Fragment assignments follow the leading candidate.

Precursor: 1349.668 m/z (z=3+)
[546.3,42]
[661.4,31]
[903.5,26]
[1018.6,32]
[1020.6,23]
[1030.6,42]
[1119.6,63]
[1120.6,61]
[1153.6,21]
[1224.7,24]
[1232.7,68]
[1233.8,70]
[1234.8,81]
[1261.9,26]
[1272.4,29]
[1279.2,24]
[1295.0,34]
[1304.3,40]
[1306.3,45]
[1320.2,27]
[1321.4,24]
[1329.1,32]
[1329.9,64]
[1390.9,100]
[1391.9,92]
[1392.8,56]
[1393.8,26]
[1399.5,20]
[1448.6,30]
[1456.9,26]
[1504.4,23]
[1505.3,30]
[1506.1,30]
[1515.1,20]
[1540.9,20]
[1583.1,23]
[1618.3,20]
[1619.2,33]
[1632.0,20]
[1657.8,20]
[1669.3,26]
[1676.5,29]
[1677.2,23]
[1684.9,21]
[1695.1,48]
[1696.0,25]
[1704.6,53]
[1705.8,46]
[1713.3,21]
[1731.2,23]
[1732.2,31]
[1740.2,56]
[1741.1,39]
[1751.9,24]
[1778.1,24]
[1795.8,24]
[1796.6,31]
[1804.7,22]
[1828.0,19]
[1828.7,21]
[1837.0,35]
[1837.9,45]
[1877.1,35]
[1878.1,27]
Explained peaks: 546.3 (y5) | 661.4 (y6) | 903.5 (y8) | 1018.6 (y9) | 1020.6 (b20-H2O++ or y28-H2O+++) | 1119.6 (y10) | 1232.7 (y11) | 1320.2 (b25-H2O++) | 1329.1 (b25++) | 1390.9 (y13) | 1391.9 (y13 isotope) | 1399.5 (b27-H2O++) | 1618.3 (y30++) | 1684.9 (b32-H2O++) | 1704.6 (y32++) | 1740.2 (y33++) | 1877.1 (y17) | 1878.1 (y17 isotope)
Putative peptide: ELVVQAGN(+0.98)TGTQDKATDLQSIQ(+0.98)DEISALTDEIDGISNR [very low, 20%]; else ELVVQAGN(+0.98)TGTQDKATDLQ(+0.98)SIQDEISALTDEIDGISNR [very low, 15%]; else ELVVQAGNTGTQDKATDLQ(+0.98)SIQ(+0.98)DEISALTDEIDGISNR [very low, 5%]; else ELVVQAGN(+0.98)TGTQ(+0.98)DKATDLQSIQDEISALTDEIDGISNR [very low, 5%]
These differ only in where the modification sits.
Measured neutral mass: 4045.982 Da

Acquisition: The specimen is from Bacillus subtilis subsp. subtilis str. 168. The sample: strain: 168 trp+; material: cells (intracellular proteins); extract: Arg-C digest; method: LTQ Orbitrap Elite, CID. Fragmentation technique: CID. Fragments were measured at unit resolution, so match them within 0.5 m/z.